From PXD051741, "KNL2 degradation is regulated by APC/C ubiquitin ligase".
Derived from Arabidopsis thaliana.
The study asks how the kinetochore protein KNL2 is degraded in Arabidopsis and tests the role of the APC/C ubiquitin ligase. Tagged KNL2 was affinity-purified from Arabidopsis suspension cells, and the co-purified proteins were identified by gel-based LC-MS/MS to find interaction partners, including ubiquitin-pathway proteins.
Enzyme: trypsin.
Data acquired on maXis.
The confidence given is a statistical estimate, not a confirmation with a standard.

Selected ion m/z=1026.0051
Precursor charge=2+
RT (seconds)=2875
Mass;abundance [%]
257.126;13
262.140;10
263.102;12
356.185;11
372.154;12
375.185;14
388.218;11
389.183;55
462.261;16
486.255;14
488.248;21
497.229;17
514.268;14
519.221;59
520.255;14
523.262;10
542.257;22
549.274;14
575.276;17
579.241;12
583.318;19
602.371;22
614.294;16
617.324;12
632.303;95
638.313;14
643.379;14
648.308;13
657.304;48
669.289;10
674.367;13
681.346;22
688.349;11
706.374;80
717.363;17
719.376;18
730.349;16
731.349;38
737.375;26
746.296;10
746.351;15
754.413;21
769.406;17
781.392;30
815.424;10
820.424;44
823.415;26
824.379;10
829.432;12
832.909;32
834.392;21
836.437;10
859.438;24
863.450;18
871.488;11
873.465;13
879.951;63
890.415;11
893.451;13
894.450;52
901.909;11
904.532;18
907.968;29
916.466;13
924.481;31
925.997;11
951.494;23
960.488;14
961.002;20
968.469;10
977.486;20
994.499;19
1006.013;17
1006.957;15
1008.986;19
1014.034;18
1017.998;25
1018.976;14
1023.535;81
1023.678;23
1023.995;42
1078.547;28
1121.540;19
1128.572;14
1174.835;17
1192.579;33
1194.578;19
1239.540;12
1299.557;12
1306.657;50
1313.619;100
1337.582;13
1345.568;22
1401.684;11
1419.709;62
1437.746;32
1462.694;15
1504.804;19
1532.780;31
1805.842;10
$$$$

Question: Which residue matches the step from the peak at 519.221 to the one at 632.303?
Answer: The spacing of 113.082 matches leucine or isoleucine (L/I), whose residue mass is 113.084.

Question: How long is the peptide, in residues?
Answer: Length: 18 residues.

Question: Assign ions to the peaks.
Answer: [(602.371, "y5"), (863.450, "y7"), (977.486, "y8"), (1078.547, "y9"), (1192.579, "y10"), (1419.709, "y12"), (1532.780, "y13"), (263.102, "b2"), (519.221, "b5"), (632.303, "b6"), (746.351, "b7"), (859.438, "b8"), (1805.842, "b16"), (1401.684, "y12-18"), (614.294, "b6-18")]

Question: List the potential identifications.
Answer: DFAGQINLNTNNM[Oxidation]WGIVK, probability 0.99

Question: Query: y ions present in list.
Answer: y5, y7, y8, y9, y10, y12 and y13.